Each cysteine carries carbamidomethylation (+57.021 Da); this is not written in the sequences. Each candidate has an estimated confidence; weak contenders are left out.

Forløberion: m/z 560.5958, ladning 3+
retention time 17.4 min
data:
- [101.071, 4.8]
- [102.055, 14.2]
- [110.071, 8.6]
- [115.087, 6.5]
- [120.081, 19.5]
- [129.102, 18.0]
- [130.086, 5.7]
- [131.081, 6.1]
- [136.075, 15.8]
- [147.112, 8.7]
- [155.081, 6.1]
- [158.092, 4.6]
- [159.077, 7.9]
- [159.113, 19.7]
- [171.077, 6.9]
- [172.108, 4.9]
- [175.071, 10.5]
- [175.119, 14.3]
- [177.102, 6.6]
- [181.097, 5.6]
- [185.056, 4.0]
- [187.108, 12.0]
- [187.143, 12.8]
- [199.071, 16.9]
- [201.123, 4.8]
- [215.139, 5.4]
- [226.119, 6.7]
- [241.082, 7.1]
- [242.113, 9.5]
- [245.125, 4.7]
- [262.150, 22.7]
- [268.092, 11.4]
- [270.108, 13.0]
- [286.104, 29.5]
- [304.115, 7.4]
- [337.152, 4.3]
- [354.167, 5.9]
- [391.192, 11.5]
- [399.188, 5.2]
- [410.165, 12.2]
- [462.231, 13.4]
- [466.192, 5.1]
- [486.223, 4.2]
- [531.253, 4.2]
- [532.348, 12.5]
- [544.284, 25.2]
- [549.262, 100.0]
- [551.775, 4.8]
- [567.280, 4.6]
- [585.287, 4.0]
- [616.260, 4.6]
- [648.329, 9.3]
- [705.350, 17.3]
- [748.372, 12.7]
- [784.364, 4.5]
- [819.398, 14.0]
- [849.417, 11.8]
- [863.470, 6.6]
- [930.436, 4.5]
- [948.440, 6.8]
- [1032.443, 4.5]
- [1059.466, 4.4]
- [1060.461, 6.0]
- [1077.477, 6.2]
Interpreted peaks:
- 175.119: y1+
- 262.150: y2+
- 391.192: y3+
- 462.231: y4+
- 549.262: y5+
- 648.329: y6+
- 705.350: y7+
- 819.398: y8+
- 948.440: y9+
- 1077.477: y10+
- 304.115: b3+
- 1032.443: b10+
- 158.092: y1-NH3+
- 245.125: y2-NH3+
- 531.253: y5-H2O+
- 930.436: y9-H2O+
- 1059.466: y10-H2O+
- 1060.461: y10-NH3+
- 185.056: b2-H2O+
- 286.104: b3-H2O+
- 399.188: b4-H2O+
- 486.223: b5-H2O+
- 585.287: b6-H2O+
- 175.071: a2+
- 131.081: internal SA-CO
- 159.077: internal SA
- 159.113: internal SV-CO
- 187.108: internal SV
- 187.143: internal TI-CO
- 201.123: internal IS
- 215.139: internal TI
- 102.055: imm(E)
Interpretation: DSTISVEENGVSAESR (very high, 99%)
Modifications: none | Chemical formula: C66H110N20O31 | Bonds covered: 11 of 15 | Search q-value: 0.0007 | Neutral mass: 1678.766 Da | Stretches of unproven order: D1-T3, I4-V6

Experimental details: Digestion of the proteins employed trypsin. Mass spectrometer: Orbitrap Exploris 480.